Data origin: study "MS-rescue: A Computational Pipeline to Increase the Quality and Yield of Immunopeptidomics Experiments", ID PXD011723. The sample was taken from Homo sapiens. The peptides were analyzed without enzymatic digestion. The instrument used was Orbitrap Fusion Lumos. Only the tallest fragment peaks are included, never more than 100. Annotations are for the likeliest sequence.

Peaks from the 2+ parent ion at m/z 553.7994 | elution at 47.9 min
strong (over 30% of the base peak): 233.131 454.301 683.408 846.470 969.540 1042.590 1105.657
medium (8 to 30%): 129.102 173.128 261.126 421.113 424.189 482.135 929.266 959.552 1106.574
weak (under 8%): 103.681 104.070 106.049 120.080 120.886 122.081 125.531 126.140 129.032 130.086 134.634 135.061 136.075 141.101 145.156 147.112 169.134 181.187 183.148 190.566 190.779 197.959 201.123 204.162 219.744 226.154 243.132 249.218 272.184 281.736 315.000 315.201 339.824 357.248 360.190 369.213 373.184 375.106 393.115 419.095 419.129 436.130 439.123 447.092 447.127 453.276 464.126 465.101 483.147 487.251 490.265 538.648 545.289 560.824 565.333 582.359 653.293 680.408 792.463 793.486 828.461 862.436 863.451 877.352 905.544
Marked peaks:
147.11 y1
357.25 y3
454.30 y4
582.36 y5
683.41 y6
846.47 y7
959.55 y8
261.13 b2
424.19 b3
653.29 b5
129.10 y1-H2O
130.09 y1-NH3
565.33 y5-NH3
828.46 y7-H2O
360.19 b3-CH4SO
233.13 a2
545.29 p-NH3^2+
136.08 Y immonium
Best candidate: M(ox)LYTQPPLK
Estimated probability: 99%
Chemical formula: C51H83N11O14S | Calculated mass: 1105.5842 Da | Backbone bonds with an ion: 7 of 8 | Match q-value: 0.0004 | Protein match: Mediator of RNA polymerase II transcription subunit 15 (MED15, Q96RN5) | Taxon: Homo sapiens